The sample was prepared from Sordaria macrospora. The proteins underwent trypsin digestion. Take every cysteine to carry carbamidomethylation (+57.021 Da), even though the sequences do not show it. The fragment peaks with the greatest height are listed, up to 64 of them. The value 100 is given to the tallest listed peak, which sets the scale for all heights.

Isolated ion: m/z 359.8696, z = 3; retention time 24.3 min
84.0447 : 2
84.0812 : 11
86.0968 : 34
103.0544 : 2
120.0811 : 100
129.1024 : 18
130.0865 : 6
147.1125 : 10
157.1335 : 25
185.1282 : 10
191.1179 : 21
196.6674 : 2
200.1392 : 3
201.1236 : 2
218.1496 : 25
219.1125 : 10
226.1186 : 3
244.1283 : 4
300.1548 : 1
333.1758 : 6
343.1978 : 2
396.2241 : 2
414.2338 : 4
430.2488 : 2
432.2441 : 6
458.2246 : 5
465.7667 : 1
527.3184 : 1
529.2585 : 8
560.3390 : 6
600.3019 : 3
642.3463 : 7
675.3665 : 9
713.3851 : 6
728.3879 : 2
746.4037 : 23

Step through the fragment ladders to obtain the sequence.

Precursor m/z 359.8696, charge 3+, neutral mass 1076.587 Da.

From the C-terminus, the y series, with water plus one proton (19.018) as its origin:
y1 147.1125: +128.0947 = K
y2 218.1496: +71.0371 = A
y3 333.1758: +115.0262 = D
y4 432.2441: +99.0683 = V
y5 560.3390: +128.0949 = K
y6 675.3665: +115.0275 = D
y7 746.4037: +71.0372 = A
Delta (MH+ - last y): 331.19 = a gap that this step does not resolve

Partial sequence: [331.19 Da]ADKVDAK.

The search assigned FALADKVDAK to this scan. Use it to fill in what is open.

FAL accounts for the 331.19 gap (calc. 331.190).
Whole peptide: calculated 1076.587 Da, measured 1076.587.

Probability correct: 0.99
Peak assignments:
84.0812	Imm-K-NH3
86.0968	Imm-L/I
120.0811	Imm-F
129.1024	y1-H2O
130.0865	y1-NH3
147.1125	y1
157.1335	int(AL-CO)
185.1282	int(AL)
191.1179	a2
200.1392	y2-H2O
201.1236	y2-NH3
218.1496	y2
219.1125	b2
244.1283	int(DK)
300.1548	int(LAD)
333.1758	y3
343.1978	int(DKV)
414.2338	y4-H2O
430.2488	y8^2
432.2441	y4
458.2246	int(DKVD)
465.7667	y9^2
560.3390	y5
675.3665	y6
746.4037	y7